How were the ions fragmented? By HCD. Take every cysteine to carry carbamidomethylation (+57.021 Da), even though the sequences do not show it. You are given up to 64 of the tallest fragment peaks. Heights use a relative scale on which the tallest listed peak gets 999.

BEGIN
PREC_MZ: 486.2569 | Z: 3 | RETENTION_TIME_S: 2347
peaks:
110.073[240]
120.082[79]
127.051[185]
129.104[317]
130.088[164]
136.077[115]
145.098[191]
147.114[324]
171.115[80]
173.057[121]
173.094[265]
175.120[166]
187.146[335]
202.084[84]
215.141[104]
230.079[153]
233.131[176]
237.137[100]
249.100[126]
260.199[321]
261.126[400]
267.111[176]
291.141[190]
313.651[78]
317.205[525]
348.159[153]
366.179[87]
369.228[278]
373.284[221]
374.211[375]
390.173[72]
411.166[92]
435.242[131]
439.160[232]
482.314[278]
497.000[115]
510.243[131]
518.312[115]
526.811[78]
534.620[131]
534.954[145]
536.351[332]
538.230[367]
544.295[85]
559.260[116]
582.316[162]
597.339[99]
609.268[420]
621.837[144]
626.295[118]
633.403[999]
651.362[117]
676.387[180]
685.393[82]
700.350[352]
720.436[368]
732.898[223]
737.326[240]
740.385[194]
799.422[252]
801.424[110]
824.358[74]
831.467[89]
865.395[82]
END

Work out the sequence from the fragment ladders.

Precursor m/z 486.2569 at 3+ works out to 1455.749 Da neutral mass.

y fragments, read from the C-terminus, starting with one water and one proton (19.018):
y1 147.114: +128.096 = K
y2 260.199: +113.085 = L/I
y3 373.284: +113.085 = L/I
y4 536.351: +163.067 = Y
y5 633.403: +97.052 = P
y6 720.436: +87.033 = S
Subtracting the last y ion from MH+: 736.32 = residues left unassigned

Take a proton (1.007) as the start and read the b series from the N-terminus:
b2 173.057: +172.050 = tentatively D + G, order unknown
b4 439.160: +266.103 = tentatively E + H, order unknown
b5 538.230: +99.070 = V
b6 609.268: +71.038 = A
b7 737.326: +128.058 = Q
b8 824.358: +87.032 = S

From these steps alone: <gap 172.050><gap 266.103>VAQSPYLLK. Any L could be I.

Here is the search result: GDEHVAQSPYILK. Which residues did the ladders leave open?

172.050 = GD (calculated 172.048)
266.103 = EH (calculated 266.102)
Whole peptide: calculated 1455.736 Da, measured 1455.749.

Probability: 0.99
Annotated peaks: 110.073: immonium H, 129.104: y1-H2O, 130.088: y1-NH3, 136.077: immonium Y, 147.114: y1, 171.115: VA internal, 173.057: b2, 187.146: y3++, 233.131: PY-CO internal, 237.137: HV internal, 249.100: EH-H2O internal, 260.199: y2, 261.126: PY internal, 267.111: EH internal, 317.205: y5++, 348.159: SPY internal, 366.179: EHV internal, 373.284: y3, 374.211: PYI internal, 411.166: a4, 439.160: b4, 536.351: y4, 538.230: b5, 609.268: b6, 633.403: y5, 720.436: y6, 737.326: b7, 824.358: b8, 831.467: y7-NH3